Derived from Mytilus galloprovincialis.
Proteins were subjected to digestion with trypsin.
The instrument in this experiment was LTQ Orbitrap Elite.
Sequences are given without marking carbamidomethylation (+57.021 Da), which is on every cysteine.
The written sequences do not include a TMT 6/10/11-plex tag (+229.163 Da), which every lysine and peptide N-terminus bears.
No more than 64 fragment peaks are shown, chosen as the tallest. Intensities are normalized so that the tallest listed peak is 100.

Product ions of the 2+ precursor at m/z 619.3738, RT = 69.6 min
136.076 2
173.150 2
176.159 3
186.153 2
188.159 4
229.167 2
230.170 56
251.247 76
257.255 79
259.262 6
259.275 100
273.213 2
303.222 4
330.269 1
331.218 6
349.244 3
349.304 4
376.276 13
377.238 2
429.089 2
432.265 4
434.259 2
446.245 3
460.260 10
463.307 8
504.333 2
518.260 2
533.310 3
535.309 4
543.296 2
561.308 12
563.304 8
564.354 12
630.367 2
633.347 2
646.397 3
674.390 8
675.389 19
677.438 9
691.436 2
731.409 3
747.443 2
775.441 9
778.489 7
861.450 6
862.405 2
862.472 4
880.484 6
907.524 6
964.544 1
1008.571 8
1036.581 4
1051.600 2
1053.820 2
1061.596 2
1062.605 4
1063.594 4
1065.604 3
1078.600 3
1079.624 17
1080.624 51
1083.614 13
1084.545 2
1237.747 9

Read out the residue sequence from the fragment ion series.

The neutral mass calculated from the precursor m/z 619.3738 and charge 2+ is 1236.733 Da.

From a start of water plus a proton (19.018), the y ions read from the C-terminal end:
y1 376.276: +357.258 = K(+229.16)
y2 463.307: +87.031 = S
y3 564.354: +101.047 = T
y4 677.438: +113.084 = L/I
y5 778.489: +101.051 = T
y6 907.524: +129.035 = E
End of the y ladder to MH+: 330.22 = T with the terminal +229.16

b ladder, read from the N-terminal end, beginning with a proton (1.007):
b1 331.218: +330.211 = T with the terminal +229.16
b2 460.260: +129.042 = E
b3 561.308: +101.048 = T
b4 674.390: +113.082 = L/I
b5 775.441: +101.051 = T
b6 862.472: +87.031 = S
Last b ion to whole peptide (MH+, less water): 357.26 = K(+229.16)

The peptide in the match is TETLTSK, at 1236.733 Da by calculation. These steps cannot tell L from I.

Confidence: very strong
Peak identities:
- y1, 376.276
- y2, 463.307
- y3, 564.354
- y4, 677.438
- y5, 778.489
- y6, 907.524
- b1, 331.218
- b2, 460.260
- b3, 561.308
- b4, 674.390
- b5, 775.441
- b6, 862.472
- b3-H2O, 543.296
- a1, 303.222
- a2, 432.265
- a3, 533.310
- a4, 646.397
- a5, 747.443
- parent, 1237.747
- intact tag, 230.170